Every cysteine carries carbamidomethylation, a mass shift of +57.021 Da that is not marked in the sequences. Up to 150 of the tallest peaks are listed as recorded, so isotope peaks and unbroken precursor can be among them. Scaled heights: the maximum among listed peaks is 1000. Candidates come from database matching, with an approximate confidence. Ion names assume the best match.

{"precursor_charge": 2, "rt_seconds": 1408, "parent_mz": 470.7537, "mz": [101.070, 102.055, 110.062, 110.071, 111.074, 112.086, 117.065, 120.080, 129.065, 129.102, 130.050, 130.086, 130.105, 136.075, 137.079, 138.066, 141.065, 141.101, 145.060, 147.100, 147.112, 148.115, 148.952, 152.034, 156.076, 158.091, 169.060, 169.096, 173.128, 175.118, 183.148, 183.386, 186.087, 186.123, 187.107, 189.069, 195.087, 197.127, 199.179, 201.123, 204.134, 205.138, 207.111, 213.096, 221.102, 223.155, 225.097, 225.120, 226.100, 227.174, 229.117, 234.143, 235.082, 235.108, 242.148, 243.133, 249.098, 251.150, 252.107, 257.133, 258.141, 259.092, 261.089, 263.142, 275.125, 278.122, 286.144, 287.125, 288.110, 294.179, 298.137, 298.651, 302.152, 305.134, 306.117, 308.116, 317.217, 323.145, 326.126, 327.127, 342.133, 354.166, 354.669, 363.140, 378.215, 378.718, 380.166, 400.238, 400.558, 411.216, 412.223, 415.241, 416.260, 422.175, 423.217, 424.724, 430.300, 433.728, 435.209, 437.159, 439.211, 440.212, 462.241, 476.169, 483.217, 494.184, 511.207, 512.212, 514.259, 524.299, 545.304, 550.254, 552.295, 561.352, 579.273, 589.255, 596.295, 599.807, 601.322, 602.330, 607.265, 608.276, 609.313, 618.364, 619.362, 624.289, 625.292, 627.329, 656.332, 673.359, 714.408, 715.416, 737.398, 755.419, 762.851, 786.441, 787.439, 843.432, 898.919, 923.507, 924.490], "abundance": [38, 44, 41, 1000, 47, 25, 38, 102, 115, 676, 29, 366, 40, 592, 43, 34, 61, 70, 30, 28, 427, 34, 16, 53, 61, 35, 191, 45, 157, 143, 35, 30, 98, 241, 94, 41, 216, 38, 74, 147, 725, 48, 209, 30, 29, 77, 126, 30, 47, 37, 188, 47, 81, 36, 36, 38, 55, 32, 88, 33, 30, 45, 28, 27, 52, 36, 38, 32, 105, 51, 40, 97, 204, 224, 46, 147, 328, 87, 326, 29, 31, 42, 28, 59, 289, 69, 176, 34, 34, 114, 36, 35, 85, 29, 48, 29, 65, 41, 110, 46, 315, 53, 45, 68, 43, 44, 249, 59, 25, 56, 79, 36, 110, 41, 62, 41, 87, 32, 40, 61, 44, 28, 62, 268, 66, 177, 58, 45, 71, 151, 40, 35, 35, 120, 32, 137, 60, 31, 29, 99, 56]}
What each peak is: 147.11 = y1 +K, 204.13 = y2 +G, 317.22 = y3 +L, 430.30 = y4 +I, 618.36 = y6 +GM, 755.42 = y7 +H, 378.22 = y7++, 186.09 = b2 +GQ, 323.15 = b3 +H, 380.17 = b4 +G, 511.21 = b5 +M, 624.29 = b6 +I, 129.10 = y1-H2O, 130.09 = y1-NH3, 186.12 = y2-H2O, 187.11 = y2-NH3, 433.73 = y8-NH3++, 169.06 = b2-NH3, 305.13 = b3-H2O, 306.12 = b3-NH3, 363.14 = b4-NH3, 494.18 = b5-NH3, 607.27 = b6-NH3, 158.09 = a2, 596.30 = a6, 462.24 = parent-NH3++, 189.07 = GM internal, 195.09 = HG internal, 199.18 = IL-CO internal, 227.17 = IL internal, 302.15 = GMI internal, 326.13 = HGM internal, 439.21 = HGMI internal, 101.07 = Q immonium, 110.07 = H immonium, 111.07 = H immonium 13C, 130.11 = y1-H2O 13C, 148.12 = y1 13C, 205.14 = y2 13C, 327.13 = HGM internal 13C, 378.72 = y7++ 13C, 440.21 = HGMI internal 13C, 512.21 = b5 13C, 619.36 = y6 13C, 625.29 = b6 13C
Peptide candidates: {"GQHGMILGK": "99%"}
Modified residues: none; Precursor error: -3.4 ppm; Matched intensity: 56%; Bond coverage: 7 of 8; Neutral mass: 939.493 Da; Order not shown by the fragments: G1-Q2

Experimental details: Sample conditions: run type: standard. Fragmentation was done with HCD. Material: synthetic peptides.